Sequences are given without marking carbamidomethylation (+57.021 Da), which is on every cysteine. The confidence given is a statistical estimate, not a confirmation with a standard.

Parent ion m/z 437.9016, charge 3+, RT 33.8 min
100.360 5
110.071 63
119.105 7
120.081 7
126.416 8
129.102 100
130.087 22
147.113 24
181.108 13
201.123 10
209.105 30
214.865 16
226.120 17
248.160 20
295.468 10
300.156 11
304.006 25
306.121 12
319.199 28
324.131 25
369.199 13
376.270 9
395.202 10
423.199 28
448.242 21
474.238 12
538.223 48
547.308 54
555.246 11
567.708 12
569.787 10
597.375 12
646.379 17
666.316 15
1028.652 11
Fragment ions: 147.113 (y1 +K) | 248.160 (y2 +T) | 319.199 (y3 +A) | 448.242 (y4 +E) | 547.308 (y5 +V) | 646.379 (y6 +V) | 209.105 (b2 +HA) | 324.131 (b3 +D) | 423.199 (b4 +V) | 538.223 (b5 +D) | 666.316 (b6 +K) | 129.102 (y1-H2O) | 130.087 (y1-NH3) | 306.121 (b3-H2O) | 181.108 (a2) | 395.202 (a4) | 300.156 (internal VEA) | 110.071 (imm. H)
Candidate sequences:
- HADVDKVVEATK: almost certain
Intensity explained: 74%
Backbone bonds with an ion: 10 of 11
Source protein: Phosphate acetyltransferase (pta, A0AAI8MPI6)
Location: 226-237
Precursor neutral mass: 1310.683 Da

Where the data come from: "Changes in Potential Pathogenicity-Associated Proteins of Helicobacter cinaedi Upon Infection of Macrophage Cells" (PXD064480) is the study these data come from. Sample source (organism): Helicobacter cinaedi CCUG 18818 = ATCC BAA-847. Recorded for this sample: strain: ATCC BAA-847. Digestion of the proteins employed trypsin. These spectra were measured on Q Exactive HF.